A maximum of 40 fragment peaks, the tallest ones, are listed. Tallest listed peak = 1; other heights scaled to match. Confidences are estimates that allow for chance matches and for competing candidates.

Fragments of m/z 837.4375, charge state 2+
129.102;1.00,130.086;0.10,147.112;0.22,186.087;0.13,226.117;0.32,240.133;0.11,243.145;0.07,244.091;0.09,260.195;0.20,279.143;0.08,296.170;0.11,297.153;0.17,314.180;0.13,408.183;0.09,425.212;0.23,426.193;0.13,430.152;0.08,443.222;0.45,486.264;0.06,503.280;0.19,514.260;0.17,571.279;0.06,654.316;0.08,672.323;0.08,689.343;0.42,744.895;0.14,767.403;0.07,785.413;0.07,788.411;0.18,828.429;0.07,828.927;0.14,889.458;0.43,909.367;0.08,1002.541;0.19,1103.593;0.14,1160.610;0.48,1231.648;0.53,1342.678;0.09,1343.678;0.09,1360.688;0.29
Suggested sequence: ANKEAGTITVGENEIK (99%)
Elemental formula: C70H120N20O27; Error: -1.6 ppm; Explained intensity: 91%; Backbone bonds with an ion: 12 of 15; Protein: Glyceraldehyde-3-phosphate dehydrogenase (GapC4, Q2TSX2); Order taken from the database: A1-N2, G11-E12, N13-E14
Peak assignments: 129.102 -> y_1-18, 130.086 -> y_1-17, 147.112 -> y_1, 186.087 -> b_2, 243.145 -> internal NK, 244.091 -> internal EN, 260.195 -> y_2, 296.170 -> b_3-18, 297.153 -> b_3-17, 314.180 -> b_3, 425.212 -> b_4-18, 426.193 -> b_4-17, 430.152 -> internal GENE, 443.222 -> b_4, 486.264 -> a_5, 503.280 -> y_4, 514.260 -> b_5, 571.279 -> b_6, 654.316 -> b_7-18, 672.323 -> b_7, 689.343 -> y_6, 744.895 -> y_14(2+), 767.403 -> b_8-18, 785.413 -> b_8, 788.411 -> y_7, 828.429 -> parent-18(2+), 828.927 -> parent-17(2+), 889.458 -> y_8, 1002.541 -> y_9, 1103.593 -> y_10, 1160.610 -> y_11, 1231.648 -> y_12, 1342.678 -> y_13-18, 1343.678 -> y_13-18 13C, 1360.688 -> y_13

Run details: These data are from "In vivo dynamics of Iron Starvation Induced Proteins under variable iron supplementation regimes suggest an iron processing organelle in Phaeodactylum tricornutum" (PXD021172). Taxon: Phaeodactylum tricornutum. Sample details: material: cells. Peptides were generated by digestion with trypsin. Instrument for these spectra: Q Exactive Plus.